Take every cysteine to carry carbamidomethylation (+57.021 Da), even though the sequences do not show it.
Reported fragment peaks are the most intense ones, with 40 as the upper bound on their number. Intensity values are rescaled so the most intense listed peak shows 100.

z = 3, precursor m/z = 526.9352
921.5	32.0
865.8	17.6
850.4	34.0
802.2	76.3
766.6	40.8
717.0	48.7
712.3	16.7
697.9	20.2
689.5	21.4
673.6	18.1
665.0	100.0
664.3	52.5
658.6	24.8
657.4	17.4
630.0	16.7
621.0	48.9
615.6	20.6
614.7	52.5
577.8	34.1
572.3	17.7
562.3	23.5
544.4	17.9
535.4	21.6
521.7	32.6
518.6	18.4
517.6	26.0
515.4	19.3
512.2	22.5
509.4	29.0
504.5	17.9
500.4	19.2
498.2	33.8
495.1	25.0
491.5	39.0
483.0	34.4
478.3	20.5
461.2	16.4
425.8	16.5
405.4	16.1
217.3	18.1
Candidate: ALSKQEMQTATSQR (good, 90%)
PTMs: none | Theoretical neutral mass: 1577.7832 Da | Precursor error: +0.4 ppm | Protein match: Heterogeneous nuclear ribonucleoprotein A3 isoform X1 (HNRNPA3, A0ABM5EU15) | Protein positions: 198-211 | Precursor neutral mass: 1577.784 Da
Peak identities:
| m/z | ion |
|---|---|
| 491.5 | y4 |
| 509.4 | b9 2+ |
| 562.3 | y5 |
| 697.9 | y12 2+ |
| 500.4 | b9-H2O 2+ or a5 |
| 657.4 | b6 |
| 630.0 | b12-H2O 2+ |

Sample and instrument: Organism of origin: Pogona vitticeps. Protease used: trypsin. Data were collected on Orbitrap Fusion Lumos. Fragment tolerance: 0.5 m/z.